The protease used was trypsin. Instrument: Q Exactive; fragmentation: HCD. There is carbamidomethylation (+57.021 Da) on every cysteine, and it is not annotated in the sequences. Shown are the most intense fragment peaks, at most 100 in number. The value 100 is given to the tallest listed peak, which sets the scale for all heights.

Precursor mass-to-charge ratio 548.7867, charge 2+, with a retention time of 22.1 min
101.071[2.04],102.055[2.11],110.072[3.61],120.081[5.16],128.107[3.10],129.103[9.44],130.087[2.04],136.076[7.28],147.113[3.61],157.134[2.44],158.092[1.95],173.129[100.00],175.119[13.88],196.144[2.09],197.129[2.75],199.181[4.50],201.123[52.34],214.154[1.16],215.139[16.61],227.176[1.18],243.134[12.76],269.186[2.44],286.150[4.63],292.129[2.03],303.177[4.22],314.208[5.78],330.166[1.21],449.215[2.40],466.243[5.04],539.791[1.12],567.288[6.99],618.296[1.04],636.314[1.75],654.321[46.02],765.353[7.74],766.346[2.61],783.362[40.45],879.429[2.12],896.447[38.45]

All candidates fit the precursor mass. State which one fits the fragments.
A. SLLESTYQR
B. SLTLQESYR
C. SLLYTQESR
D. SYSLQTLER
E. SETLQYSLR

A fits best.

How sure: 99%
Labelled peaks:
* 173.13 = a2
* 201.12 = b2
* 654.32 = y5
* 783.36 = y6
* 896.45 = y7
* 215.14 = LE-CO internal
* 175.12 = y1
* 243.13 = LE internal
* 765.35 = y6-H2O
* 136.08 = immonium Y
* 567.29 = y4
* 314.21 = b3
* 466.24 = y3
* 286.15 = y2-NH3
* 199.18 = LL-CO internal
* 303.18 = y2
* 449.22 = y3-NH3
* 102.06 = immonium E
* 101.07 = immonium Q
* 292.13 = YQ internal
* 158.09 = y1-NH3
* 636.31 = y5-H2O
* 330.17 = LES internal
* 227.18 = LL internal